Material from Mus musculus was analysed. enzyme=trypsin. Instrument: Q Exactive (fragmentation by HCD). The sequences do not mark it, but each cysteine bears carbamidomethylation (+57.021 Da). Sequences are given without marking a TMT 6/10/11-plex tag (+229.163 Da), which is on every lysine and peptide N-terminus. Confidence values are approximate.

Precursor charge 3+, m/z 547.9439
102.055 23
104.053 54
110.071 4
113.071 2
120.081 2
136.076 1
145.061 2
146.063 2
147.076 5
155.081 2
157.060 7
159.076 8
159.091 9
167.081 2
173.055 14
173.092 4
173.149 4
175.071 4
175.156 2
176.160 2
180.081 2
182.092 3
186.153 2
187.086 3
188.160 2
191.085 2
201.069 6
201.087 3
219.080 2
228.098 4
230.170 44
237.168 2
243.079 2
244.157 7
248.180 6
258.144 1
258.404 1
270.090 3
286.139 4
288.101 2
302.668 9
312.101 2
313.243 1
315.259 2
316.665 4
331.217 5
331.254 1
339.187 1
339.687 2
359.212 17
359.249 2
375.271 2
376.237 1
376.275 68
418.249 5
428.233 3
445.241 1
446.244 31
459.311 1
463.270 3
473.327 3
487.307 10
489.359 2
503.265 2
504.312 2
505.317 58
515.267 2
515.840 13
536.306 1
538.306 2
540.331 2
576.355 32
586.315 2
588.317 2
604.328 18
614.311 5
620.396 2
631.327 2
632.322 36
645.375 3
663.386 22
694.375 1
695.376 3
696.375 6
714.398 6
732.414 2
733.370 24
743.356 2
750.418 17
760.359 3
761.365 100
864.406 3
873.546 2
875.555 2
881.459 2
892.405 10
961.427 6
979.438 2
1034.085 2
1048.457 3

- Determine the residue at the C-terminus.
  Lysine, i.e. K.

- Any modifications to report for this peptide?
  No, nothing to report.

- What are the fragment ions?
  y1 376.275
y2 505.317
y3 576.355
y4 663.386
y5 750.418
y6 881.459
b1 359.212
b2 446.244
b3 632.322
b4 761.365
b5 892.405
b6 979.438
y1-NH3 359.249
y2-H2O 487.307
y2-H2O^2 244.157
y4-H2O 645.375
y5-H2O 732.414
b2-H2O 428.233
b3-H2O 614.311
b4-H2O 743.356
b6-H2O 961.427
b7-H2O 1048.457
a1 331.217
a2 418.249
a3 604.328
a4 733.370
a5 864.406
int(SS-CO) 147.076
int(SS-H2O) 157.060
int(SA) 159.076
int(AE-CO) 173.092
int(SS) 175.071
int(MS-CO) 191.085
int(MS-H2O) 201.069
int(AE) 201.087
int(MS) 219.080
imm. E 102.055
imm. M 104.053
imm. W 159.091
cleaved tag 230.170

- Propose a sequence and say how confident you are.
  1) ESWEMSSAEK (99%)

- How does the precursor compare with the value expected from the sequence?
  The error is -1.4 ppm, given a calculated m/z of 547.9447.